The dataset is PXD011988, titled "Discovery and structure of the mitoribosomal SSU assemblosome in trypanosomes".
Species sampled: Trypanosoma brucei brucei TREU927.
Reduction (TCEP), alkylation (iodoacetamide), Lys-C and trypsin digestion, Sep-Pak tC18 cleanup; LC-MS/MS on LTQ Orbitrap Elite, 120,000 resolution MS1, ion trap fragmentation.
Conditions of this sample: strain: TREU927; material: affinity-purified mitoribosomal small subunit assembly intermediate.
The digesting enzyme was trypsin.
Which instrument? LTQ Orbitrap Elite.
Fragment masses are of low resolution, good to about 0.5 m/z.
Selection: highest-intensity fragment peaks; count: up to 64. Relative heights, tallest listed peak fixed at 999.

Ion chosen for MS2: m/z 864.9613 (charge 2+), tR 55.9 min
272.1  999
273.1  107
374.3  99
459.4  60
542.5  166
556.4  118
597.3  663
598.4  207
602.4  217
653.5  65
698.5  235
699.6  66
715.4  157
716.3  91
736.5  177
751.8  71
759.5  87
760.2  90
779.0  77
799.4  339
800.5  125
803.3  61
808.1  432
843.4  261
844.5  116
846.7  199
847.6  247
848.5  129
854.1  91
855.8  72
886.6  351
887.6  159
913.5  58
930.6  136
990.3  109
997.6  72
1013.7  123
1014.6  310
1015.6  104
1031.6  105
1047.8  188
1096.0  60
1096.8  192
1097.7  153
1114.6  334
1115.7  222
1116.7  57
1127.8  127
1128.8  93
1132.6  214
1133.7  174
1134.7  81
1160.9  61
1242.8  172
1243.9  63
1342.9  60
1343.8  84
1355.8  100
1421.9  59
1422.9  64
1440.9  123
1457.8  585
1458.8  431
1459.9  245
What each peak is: 272.1: y2+ +PR, 597.3: y5+ +PLD, 698.5: y6+ +T, 799.4: y7+ +T, 886.6: y8+ +S, 1014.6: y9+ +Q, 1127.8: y10+ +L, 1242.8: y11+ +D, 1355.8: y12+ +L, 760.2: y13++ +Y, 374.3: b3+ +PLY, 602.4: b5+ +LD, 715.4: b6+ +L, 843.4: b7+ +Q, 930.6: b8+ +S, 1031.6: b9+ +T, 1132.6: b10+ +T, 1342.9: b12+ +PL, 1457.8: b13+ +D, 997.6: y9-NH3+, 913.5: b8-NH3+, 1013.7: b9-H2O+, 1114.6: b10-H2O+, 1440.9: b13-NH3+, 459.4: a4+, 598.4: y5+ M+1, 699.6: y6+ M+1, 716.3: b6+ M+1, 800.5: y7+ M+1, 844.5: b7+ M+1, 887.6: y8+ M+1, 1015.6: y9+ M+1, 1115.7: b10-H2O+ M+1, 1128.8: y10+ M+1, 1133.7: b10+ M+1, 1243.9: y11+ M+1, 1458.8: b13+ M+1
Best hit: PLYLDLQSTTPLDPR
Certainty: very high, 99%
Modified residues: none; Theoretical neutral mass: 1727.9094 Da; Backbone bonds with an ion: 11 of 14; Protein: cysteine desulfurase (Tb11.55.0013, Q386Y7); Species: Trypanosoma brucei; Observed mass: 1727.908 Da